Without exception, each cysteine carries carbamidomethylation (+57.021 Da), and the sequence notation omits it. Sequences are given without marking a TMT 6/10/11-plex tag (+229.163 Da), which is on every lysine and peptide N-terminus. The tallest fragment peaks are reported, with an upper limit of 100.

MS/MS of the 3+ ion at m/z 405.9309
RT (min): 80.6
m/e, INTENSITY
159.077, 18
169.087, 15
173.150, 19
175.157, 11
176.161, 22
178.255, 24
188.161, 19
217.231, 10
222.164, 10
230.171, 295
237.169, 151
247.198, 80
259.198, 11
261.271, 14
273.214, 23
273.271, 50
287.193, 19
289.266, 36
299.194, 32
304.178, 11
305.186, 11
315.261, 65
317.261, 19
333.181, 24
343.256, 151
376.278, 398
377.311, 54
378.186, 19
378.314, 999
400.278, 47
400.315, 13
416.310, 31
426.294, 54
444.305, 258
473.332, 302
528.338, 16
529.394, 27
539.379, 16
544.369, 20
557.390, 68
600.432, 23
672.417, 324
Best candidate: LTIDAPK
Confidence in the match: 99%
Could also be: none
Mods: only the fixed ones
Error: +5.6 ppm
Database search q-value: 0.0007
From protein: Translational regulator CsrA (csrA, B8FTV6)
Residues: 32-38
Species: Desulfitobacterium hafniense
Neutral mass: 1214.771 Da
Fragment matches:
y1 376.28
y2 473.33
y2^2 237.17
y3 544.37
b1 343.26
b2 444.31
b3 557.39
b4 672.42
b2-H2O 426.29
b3-H2O 539.38
a1 315.26
a2 416.31
a3 529.39
intact tag 230.17

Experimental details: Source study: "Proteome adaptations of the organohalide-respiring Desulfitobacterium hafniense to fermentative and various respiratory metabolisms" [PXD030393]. Sample from Desulfitobacterium hafniense DCB-2. Proteolysis was carried out with trypsin. Fragmentation: HCD; instrument: Orbitrap Fusion Lumos.